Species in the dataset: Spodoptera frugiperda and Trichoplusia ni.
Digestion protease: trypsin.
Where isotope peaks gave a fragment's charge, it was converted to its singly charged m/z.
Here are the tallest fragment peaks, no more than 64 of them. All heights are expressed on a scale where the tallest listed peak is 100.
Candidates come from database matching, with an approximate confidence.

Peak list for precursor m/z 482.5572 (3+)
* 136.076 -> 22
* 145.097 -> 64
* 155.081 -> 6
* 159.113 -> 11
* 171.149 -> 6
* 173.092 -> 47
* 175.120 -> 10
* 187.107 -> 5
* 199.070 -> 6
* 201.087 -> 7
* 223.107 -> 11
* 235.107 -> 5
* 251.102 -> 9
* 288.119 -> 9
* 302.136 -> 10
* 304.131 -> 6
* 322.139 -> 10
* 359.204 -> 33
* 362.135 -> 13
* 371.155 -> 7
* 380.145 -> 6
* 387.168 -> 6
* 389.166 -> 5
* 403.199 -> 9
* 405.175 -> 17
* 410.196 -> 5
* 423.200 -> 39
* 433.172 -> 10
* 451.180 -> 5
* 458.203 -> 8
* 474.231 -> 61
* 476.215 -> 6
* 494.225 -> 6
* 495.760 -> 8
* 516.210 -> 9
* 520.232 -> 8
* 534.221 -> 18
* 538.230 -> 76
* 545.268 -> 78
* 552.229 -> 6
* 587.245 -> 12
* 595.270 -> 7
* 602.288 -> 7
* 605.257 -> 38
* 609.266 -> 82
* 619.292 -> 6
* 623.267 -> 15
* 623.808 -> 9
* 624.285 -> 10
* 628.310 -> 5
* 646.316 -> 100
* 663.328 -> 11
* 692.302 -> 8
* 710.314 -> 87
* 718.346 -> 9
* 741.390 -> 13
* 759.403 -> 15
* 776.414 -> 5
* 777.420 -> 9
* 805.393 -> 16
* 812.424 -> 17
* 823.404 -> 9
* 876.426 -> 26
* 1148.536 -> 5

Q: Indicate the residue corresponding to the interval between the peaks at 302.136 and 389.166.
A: A residue mass of 87.032, that of serine (S), matches the observed gap of 87.030.

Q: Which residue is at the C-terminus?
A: It is arginine (R).

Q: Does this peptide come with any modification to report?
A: Yes. To report: oxidation on M12.

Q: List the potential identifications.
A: TAESYALTADTM(ox)R (prob. 99%)

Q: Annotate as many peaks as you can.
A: Y immonium = 136.08, a2 = 145.10, b2-H2O = 155.08, b2 = 173.09, y1 = 175.12, int AE = 201.09, int SY-CO = 223.11, int YA = 235.11, int SY = 251.10, int AES = 288.12, b3 = 302.14, int SYA-H2O = 304.13, int SYA = 322.14, y3-CH4SO = 359.20, int ESY-H2O = 362.14, b4-H2O = 371.16, int ESY = 380.15, b4 = 389.17, y7-H2O(2+) = 403.20, y3 = 423.20, int AESY = 451.18, y4-CH4SO = 474.23, b5-H2O = 534.22, y4 = 538.23, y5-CH4SO = 545.27, b5 = 552.23, a6 = 595.27, b6-H2O = 605.26, y5 = 609.27, b6 = 623.27, y6-CH4SO = 646.32, y6-H2O = 692.30, y6 = 710.31, b7-H2O = 718.35, y7-CH4SO = 759.40, y7-H2O = 805.39, y7 = 823.40, y8-H2O = 876.43

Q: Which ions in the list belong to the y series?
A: y1, y3, y4, y5, y6 and y7.

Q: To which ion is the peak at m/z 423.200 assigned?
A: You are looking at y3 at m/z 423.200, which corresponds to the last 3 residues (TMR), charge 1+.

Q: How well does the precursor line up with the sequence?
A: The m/z calculates to 482.5574, so the error is -0.4 ppm.